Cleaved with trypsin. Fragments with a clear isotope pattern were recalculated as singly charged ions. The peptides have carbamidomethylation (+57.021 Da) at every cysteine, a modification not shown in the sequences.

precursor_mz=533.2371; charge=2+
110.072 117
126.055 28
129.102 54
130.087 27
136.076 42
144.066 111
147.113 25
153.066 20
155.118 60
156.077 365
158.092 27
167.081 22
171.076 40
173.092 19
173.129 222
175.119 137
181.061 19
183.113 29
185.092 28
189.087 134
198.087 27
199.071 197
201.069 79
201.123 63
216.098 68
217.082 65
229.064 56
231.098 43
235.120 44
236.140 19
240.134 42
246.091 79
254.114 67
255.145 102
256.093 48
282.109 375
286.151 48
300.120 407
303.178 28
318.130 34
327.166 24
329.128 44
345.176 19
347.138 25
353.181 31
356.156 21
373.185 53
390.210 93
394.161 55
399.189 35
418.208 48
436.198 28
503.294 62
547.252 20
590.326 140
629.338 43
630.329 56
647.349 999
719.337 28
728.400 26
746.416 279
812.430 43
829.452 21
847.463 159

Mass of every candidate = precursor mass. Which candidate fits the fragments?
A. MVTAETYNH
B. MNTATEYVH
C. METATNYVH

B, i.e. MNTATEYVH. Ion types: b and y; matched: 1 for A, 7 for B and 3 for C.

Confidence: almost certain, 99%
Ions assigned: 156.077 (y1), 255.145 (y2), 418.208 (y3), 547.252 (y4), 719.337 (y6), 246.091 (b2), 347.138 (b3), 229.064 (b2-NH3), 329.128 (b3-H2O), 110.072 (H immonium), 136.076 (Y immonium)